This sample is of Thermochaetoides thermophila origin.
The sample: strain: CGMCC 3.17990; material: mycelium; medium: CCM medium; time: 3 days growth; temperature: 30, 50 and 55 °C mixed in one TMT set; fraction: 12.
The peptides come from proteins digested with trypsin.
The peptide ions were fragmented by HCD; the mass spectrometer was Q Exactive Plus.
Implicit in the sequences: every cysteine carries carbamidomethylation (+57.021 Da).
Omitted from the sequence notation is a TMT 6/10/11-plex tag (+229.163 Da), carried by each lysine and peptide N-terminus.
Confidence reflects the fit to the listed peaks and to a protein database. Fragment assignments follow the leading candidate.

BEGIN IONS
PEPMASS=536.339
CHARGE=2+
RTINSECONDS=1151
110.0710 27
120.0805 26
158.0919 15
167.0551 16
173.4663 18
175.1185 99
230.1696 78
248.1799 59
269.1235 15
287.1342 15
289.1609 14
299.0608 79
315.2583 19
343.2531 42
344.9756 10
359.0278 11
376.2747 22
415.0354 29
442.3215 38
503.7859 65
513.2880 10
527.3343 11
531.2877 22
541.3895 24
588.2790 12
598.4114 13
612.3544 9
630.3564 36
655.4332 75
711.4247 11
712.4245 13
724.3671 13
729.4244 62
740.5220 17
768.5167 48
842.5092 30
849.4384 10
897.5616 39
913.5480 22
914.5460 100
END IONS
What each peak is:
- y1-NH3, 158.0919
- y1, 175.1185
- cleaved tag, 230.1696
- y2-NH3, 287.1342
- a1, 315.2583
- b1, 343.2531
- b2, 442.3215
- prec-H2O 2+, 527.3343
- y5, 531.2877
- b3, 541.3895
- b4, 598.4114
- y6, 630.3564
- b5, 655.4332
- y7, 729.4244
- a6, 740.5220
- b6, 768.5167
- b7, 897.5616
Ranking:
1. LVVGGIER, 99%
Cleavages seen: 7 of 7; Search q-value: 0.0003; Organism: Chaetomium thermophilum; Measured neutral mass: 1070.663 Da; Order not shown by the fragments: none